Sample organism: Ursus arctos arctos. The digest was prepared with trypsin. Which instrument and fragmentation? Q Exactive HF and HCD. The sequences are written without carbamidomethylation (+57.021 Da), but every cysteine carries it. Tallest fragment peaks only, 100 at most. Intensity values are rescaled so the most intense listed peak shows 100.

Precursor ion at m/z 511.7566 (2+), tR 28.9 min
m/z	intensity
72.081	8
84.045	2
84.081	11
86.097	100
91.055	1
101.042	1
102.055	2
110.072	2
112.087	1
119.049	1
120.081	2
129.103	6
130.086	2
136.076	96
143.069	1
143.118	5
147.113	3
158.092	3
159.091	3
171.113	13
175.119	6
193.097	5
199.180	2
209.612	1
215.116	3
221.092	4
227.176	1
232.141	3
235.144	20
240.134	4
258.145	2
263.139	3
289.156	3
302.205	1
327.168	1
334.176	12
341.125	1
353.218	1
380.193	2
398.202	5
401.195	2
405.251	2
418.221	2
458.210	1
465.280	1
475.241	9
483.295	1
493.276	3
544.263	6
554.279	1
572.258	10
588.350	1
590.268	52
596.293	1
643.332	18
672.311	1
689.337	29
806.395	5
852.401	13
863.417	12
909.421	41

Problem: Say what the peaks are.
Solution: 175.119: y1+; 232.141: y2+; 418.221: y3+; 475.241: y4+; 590.268: y5+; 689.337: y6+; 852.401: y7+; 909.421: y8+; 171.113: b2+; 334.176: b3+; 158.092: y1-NH3+; 215.116: y2-NH3+; 401.195: y3-NH3+; 458.210: y4-NH3+; 572.258: y5-H2O+; 672.311: y6-NH3+; 143.118: a2+; 193.097: internal GY-CO; 221.092: internal GY; 235.144: internal YV-CO; 263.139: internal YV; 72.081: imm. V; 86.097: imm. L/I; 112.087: imm. R-NH3; 136.076: imm. Y; 159.091: imm. W

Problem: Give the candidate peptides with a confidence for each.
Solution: IGYVS[+27.9949]GWGR
Estimated probability: 90%